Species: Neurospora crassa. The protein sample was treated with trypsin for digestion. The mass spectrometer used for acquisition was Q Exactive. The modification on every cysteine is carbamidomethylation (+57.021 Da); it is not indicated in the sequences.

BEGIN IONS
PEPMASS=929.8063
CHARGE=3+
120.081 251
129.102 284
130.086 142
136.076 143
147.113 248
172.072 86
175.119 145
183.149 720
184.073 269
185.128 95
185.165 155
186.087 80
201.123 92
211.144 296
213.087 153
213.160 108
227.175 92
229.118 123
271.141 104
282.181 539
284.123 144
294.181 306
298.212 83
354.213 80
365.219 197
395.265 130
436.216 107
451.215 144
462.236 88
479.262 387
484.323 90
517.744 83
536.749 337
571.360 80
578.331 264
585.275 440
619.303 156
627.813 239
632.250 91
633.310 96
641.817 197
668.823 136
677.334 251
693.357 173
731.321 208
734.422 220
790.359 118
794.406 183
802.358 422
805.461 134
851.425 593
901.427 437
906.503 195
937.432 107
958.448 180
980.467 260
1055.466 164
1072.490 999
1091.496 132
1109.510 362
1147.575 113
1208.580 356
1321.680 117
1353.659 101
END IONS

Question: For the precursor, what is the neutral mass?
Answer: 2786.397 Da, the result of (m/z minus 1.00728) times 3.

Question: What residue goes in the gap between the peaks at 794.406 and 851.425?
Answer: Peak-to-peak difference 57.019; matches glycine (G), residue mass 57.021.

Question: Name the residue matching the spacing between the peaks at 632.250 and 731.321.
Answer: It works out to 99.071, which fits valine (V) (residue mass 99.068).

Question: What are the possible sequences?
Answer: DSGEKDVAVGNPIAILVEEGTDVNAFK (99%)

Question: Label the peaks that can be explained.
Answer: 147.113 y1 +K | 294.181 y2 +F | 365.219 y3 +A | 479.262 y4 +N | 578.331 y5 +V | 693.357 y6 +D | 794.406 y7 +T | 851.425 y8 +G | 980.467 y9 +E | 1109.510 y10 +E | 1208.580 y11 +V | 632.250 b6 | 731.321 b7 +V | 802.358 b8 +A | 901.427 b9 +V | 451.215 b9++ | 958.448 b10 +G | 1072.490 b11 +N | 536.749 b11++ | 585.275 b12++ +P | 641.817 b13++ +I | 1353.659 b14 +A | 677.334 b14++ | 129.102 y1-H2O | 130.086 y1-NH3 | 462.236 y4-NH3 | 1091.496 y10-H2O | 1055.466 b11-NH3 | 633.310 b13-NH3++ | 668.823 b14-NH3++ | 172.072 internal GN | 183.149 internal PI-CO | 185.128 internal IA | 185.165 internal LV-CO | 186.087 internal NA | 201.123 internal VE-CO | 211.144 internal PI | 213.160 internal LV | 227.175 internal IL | 229.118 internal VE | 271.141 internal VGN | 282.181 internal PIA | 298.212 internal IAI | 395.265 internal PIAI | 120.081 imm F